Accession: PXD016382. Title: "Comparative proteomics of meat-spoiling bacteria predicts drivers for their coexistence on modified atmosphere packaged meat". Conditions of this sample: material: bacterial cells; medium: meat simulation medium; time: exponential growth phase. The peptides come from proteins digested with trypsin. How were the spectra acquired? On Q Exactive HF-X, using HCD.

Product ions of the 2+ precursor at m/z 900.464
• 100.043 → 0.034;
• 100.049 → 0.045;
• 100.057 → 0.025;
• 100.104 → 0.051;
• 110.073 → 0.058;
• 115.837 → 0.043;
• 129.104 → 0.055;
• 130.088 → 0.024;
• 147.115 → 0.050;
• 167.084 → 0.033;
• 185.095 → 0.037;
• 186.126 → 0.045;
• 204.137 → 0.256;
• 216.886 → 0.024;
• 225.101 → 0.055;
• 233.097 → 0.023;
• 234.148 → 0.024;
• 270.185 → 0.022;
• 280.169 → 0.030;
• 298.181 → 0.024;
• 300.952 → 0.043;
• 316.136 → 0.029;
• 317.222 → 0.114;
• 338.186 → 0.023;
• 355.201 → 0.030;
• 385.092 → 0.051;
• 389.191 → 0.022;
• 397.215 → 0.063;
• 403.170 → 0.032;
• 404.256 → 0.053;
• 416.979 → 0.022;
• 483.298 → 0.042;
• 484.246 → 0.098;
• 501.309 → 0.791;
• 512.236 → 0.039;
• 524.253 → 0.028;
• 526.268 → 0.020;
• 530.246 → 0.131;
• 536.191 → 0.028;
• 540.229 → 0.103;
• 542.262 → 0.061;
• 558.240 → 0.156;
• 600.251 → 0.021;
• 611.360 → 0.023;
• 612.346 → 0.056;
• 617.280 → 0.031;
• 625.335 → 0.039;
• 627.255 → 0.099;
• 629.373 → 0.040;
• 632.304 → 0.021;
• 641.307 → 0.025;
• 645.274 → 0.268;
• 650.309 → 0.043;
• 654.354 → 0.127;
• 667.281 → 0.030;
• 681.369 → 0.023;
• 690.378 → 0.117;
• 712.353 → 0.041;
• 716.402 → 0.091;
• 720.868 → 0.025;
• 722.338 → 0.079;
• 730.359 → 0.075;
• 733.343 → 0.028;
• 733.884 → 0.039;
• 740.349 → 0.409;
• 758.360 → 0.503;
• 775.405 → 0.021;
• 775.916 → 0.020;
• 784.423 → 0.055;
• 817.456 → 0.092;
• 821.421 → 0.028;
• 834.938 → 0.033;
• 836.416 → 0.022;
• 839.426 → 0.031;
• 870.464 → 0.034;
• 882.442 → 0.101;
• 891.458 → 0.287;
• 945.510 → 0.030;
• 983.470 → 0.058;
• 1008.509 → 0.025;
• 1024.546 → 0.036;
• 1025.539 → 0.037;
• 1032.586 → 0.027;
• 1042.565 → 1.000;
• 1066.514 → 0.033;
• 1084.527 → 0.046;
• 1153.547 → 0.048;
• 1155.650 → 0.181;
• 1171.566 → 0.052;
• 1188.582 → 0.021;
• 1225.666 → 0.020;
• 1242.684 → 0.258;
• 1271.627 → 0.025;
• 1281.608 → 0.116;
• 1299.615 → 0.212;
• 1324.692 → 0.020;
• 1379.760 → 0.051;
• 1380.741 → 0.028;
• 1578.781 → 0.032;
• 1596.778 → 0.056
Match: MTTSHSLPQTSQPSIGK
Estimated probability: 99%
Elemental formula: C75H126N22O27S
Theoretical neutral mass: 1798.8883 Da
Matched intensity: 83%
Bonds covered: 16 of 16
Measured neutral mass: 1798.913 Da
Residues the ladder does not order: none
Peak labels:
147.115	y1 +K
204.137	y2 +G
317.222	y3 +I
404.256	y4 +S
501.309	y5 +P
629.373	y6 +Q
716.402	y7 +S
817.456	y8 +T
945.510	y9 +Q
1042.565	y10 +P
1155.650	y11 +L
1242.684	y12 +S
1379.760	y13 +H
690.378	y13^2+
733.884	y14^2+ +S
784.423	y15^2+ +T
834.938	y16^2+ +T
233.097	b2 +MT
558.240	b5 +TSH
645.274	b6 +S
758.360	b7 +L
983.470	b9 +PQ
1084.527	b10 +T
1171.566	b11 +S
1299.615	b12 +Q
650.309	b12^2+
1596.778	b15 +PSI
129.104	y1-H2O
130.088	y1-NH3
186.126	y2-H2O
483.298	y5-H2O
611.360	y6-H2O
612.346	y6-NH3
1024.546	y10-H2O
1025.539	y10-NH3
1225.666	y12-NH3
681.369	y13-H2O^2+
775.405	y15-H2O^2+
775.916	y15-NH3^2+
316.136	b3-H2O
403.170	b4-H2O
540.229	b5-H2O
627.255	b6-H2O
740.349	b7-H2O
1066.514	b10-H2O
1153.547	b11-H2O
1281.608	b12-H2O
641.307	b12-H2O^2+
733.343	b14-H2O^2+
1578.781	b15-H2O
530.246	a5
617.280	a6
730.359	a7
1271.627	a12
891.458	precursor-H2O^2+
167.084	int. PS-H2O
185.095	int. PS
225.101	int. SH
280.169	int. SLP-H2O
298.181	int. SLP
338.186	int. HSL
355.201	int. PSIG
542.262	int. PQTSQ
110.073	immonium H